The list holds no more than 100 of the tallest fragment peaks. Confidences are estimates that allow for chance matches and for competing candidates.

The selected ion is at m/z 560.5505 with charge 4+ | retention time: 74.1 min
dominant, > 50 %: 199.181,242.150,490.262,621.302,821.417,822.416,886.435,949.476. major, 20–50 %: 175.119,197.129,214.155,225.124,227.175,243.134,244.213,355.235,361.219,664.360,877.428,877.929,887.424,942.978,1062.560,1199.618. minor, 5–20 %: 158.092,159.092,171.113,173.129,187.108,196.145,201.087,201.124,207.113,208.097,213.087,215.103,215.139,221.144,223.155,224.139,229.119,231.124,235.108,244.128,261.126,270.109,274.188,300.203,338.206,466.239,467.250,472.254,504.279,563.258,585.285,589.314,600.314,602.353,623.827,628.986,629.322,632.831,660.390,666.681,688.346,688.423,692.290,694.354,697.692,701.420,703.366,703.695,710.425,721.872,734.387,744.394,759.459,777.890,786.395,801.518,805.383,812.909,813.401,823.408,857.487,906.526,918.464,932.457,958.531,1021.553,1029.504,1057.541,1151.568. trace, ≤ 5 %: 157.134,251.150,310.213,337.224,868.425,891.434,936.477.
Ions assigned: 158.092 = y1-NH3; 173.129 = internal SL-CO; 175.119 = y1; 187.108 = internal SV; 199.181 = internal LL-CO; 201.087 = internal EA; 201.124 = internal SL; 214.155 = a2; 215.139 = internal LE-CO; 223.155 = internal HI-CO; 224.139 = b2-H2O; 225.124 = b2-NH3; 227.175 = internal LL; 242.150 = b2; 243.134 = internal LE; 244.128 = internal DK; 251.150 = internal HI; 274.188 = y2; 337.224 = b3-H2O; 338.206 = b3-NH3; 355.235 = b3; 361.219 = y3; 466.239 = y8-H2O++; 472.254 = y4-H2O; 490.262 = y4; 589.314 = b10++; 600.314 = y10++; 621.302 = y5; 628.986 = y16+++; 629.322 = y16+++ 13C; 664.360 = y11++; 666.681 = y17+++; 721.872 = y12++; 734.387 = y6; 744.394 = b13-H2O++; 777.890 = y13-NH3++; 786.395 = y13++; 812.909 = y14-H2O++; 813.401 = y14-NH3++; 821.417 = y7; 877.428 = y15-H2O++; 877.929 = y15-NH3++; 886.435 = y15++; 932.457 = y8-NH3; 942.978 = y16++; 949.476 = y8; 1062.560 = y9; 1199.618 = y10
Candidates:
  LQLLEAEDKHIQSLMESVR, probability 0.99
PTMs: none; Molecular formula: C96H163N27O32S; Intensity explained: 66%; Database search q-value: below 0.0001; Order not shown by the fragments: L1-Q2, E5-A6

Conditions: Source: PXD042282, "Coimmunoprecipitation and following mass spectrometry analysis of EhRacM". The sample is from Entamoeba histolytica HM-1:IMSS. Experimental condition: strain: HM-1:IMSS; material: trophozoites; genotype: empty vector (pEhEx-HA mock); treatment: DSP crosslinking; medium: BIS medium; extract: anti-HA co-immunoprecipitation eluate. Proteolysis: trypsin. The instrument used was Orbitrap Fusion Lumos.